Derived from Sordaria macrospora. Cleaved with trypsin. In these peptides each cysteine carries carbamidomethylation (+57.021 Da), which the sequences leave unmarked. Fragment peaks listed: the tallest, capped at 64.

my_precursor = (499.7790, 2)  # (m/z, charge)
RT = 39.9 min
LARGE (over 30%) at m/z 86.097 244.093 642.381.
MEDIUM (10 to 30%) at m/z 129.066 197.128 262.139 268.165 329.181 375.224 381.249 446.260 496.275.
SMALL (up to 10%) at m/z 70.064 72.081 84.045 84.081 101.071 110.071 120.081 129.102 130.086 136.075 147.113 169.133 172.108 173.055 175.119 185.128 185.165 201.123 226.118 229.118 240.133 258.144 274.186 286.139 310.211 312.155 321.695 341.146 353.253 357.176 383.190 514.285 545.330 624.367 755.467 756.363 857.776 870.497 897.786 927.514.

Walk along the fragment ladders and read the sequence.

The precursor has m/z 499.7790 and charge 2+, which gives a neutral mass of 997.543 Da.

In the y series, reading runs from the C-terminus and begins at water plus a proton (19.018):
y1 147.113: +128.095 = K
y2 262.139: +115.026 = D
y3 375.224: +113.085 = L/I
y4 446.260: +71.036 = A
y5 545.330: +99.070 = V
y6 642.381: +97.051 = P
y7 755.467: +113.086 = L/I
y8 870.497: +115.030 = D
y9 927.514: +57.017 = G
Gap between the last y ion and the whole peptide (MH+): 71.04 = A

b ladder, read from the N-terminal end, beginning with a proton (1.007):
b ion 129.066: +128.059 = possibly Q, or A + G
b ion 244.093: +115.027 = D
b ion 357.176: +113.083 = L/I

This spectrum was matched to AGDLPVALDK, which has a computed mass of 997.544 Da. The masses do not tell L from I, so that choice is not read from the ladders.

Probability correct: 99%
Assignments: 70.06: immonium P | 72.08: immonium V | 84.08: immonium K-17 | 86.10: immonium L/I | 101.07: a2 | 129.07: b2 | 129.10: y1-18 | 130.09: y1-17 | 147.11: y1 | 169.13: int PV-28 | 173.06: int GD | 185.13: int AL | 197.13: int PV | 201.12: int DL-28 | 229.12: int DL | 244.09: b3 | 262.14: y2 | 268.17: int PVA | 286.14: int GDL | 310.21: int LPV | 321.70: y6^2 | 329.18: a4 | 357.18: b4 | 375.22: y3 | 381.25: int LPVA | 383.19: int GDLP | 446.26: y4 | 496.28: int PVALD | 545.33: y5 | 624.37: y6-18 | 642.38: y6 | 755.47: y7 | 870.50: y8 | 927.51: y9